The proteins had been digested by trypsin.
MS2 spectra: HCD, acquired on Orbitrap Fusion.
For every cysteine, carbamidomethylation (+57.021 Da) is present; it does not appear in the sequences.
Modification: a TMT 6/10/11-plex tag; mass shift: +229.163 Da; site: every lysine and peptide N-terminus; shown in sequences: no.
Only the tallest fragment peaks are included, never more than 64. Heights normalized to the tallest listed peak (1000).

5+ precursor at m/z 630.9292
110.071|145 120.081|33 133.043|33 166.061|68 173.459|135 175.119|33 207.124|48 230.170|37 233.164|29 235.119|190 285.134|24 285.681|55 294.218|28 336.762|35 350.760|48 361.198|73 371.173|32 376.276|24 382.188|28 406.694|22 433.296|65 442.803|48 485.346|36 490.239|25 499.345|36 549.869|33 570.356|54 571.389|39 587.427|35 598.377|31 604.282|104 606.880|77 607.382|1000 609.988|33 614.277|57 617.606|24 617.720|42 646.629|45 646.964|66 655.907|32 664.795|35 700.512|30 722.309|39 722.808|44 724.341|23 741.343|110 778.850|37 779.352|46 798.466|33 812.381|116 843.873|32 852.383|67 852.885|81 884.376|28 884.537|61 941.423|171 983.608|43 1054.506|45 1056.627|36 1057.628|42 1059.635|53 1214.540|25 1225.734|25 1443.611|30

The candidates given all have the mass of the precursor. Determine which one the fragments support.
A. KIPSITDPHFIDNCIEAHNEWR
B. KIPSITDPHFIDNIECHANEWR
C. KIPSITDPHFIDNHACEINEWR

Best fit: A

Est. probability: 0.99
Explained peaks: 110.071: imm H; 120.081: imm F; 133.043: imm C(cam); 175.119: y1; 207.124: internal PH-CO; 230.170: cleaved tag; 235.119: internal PH; 285.134: internal HF; 294.218: b1++; 350.760: b2++; 361.198: y2; 371.173: y5++; 382.188: internal PHF; 406.694: y6++; 442.803: b4++; 490.239: y3; 499.345: b5++; 549.869: b6++; 587.427: b1; 598.377: b7-H2O++; 604.282: y4; 607.382: b7++; 614.277: y14+++; 646.629: y15+++; 646.964: y15+++ isotope; 655.907: b8++; 664.795: y10++; 700.512: b2; 722.309: y11++; 722.808: y11++ isotope; 724.341: internal PHFIDN; 741.343: y5; 778.850: y12++; 779.352: y12++ isotope; 812.381: y6; 843.873: y13-NH3++; 852.383: y13++; 852.885: y13++ isotope; 941.423: y7; 1054.506: y8; 1214.540: y9; 1443.611: y11